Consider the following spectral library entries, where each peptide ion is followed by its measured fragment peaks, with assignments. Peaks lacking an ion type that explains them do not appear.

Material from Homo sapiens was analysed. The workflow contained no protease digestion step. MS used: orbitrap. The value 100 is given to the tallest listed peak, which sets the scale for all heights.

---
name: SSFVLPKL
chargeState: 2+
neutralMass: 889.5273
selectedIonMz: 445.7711
MZ: [120.081,132.102,147.077,157.061,175.072,183.150,185.165,207.113,211.145,213.161,219.150,226.156,235.108,243.171,247.145,260.198,304.130,322.141,334.177,339.240,357.251,470.335,569.403,716.473]
intensity: [100,3,25,3,8,4,2,31,5,2,20,55,11,3,11,22,17,5,2,8,79,22,9,4]
ion: ["immonium F","y1","a2","b2-H2O","b2","internal LP-CO","internal VL-CO","internal SF-CO","internal LP","internal VL","internal FV-CO","internal PK","internal SF","y2-NH3","internal FV","y2","b3-H2O","b3","internal SFV","y3-H2O","y3","y4","y5","y6"]
Match confidence: 99%

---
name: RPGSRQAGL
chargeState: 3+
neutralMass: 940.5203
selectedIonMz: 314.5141
MZ: [132.102,189.123,254.162,269.150,311.184,368.698,397.207,398.215,526.319,537.288,554.318,654.381,665.349,682.375,725.418,753.412,782.439,810.434]
intensity: [26,6,6,3,3,3,3,7,6,9,64,37,27,62,62,30,100,53]
ion: ["y1","y2","b2","b5-NH3(2+)","b3","b7-NH3(2+)","b8-NH3(2+)","b4","a5","b5-NH3","b5","a6","b6-NH3","b6","a7","b7","a8","b8"]
Match confidence: 99%

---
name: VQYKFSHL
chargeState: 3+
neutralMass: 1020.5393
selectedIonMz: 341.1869
MZ: [120.081,132.102,136.076,228.136,251.152,269.162,307.669,316.183,354.157,356.194,372.167,485.253,500.262,503.262,631.358]
intensity: [43,18,100,17,13,98,17,14,25,56,35,13,34,68,62]
ion: ["immonium F","y1","immonium Y","b2","y2-H2O","y2","y5-NH3(2+)","y5(2+)","internal FSH-H2O","y3","internal FSH","y4-H2O","internal KFSH","y4","y5"]
Match confidence: 99%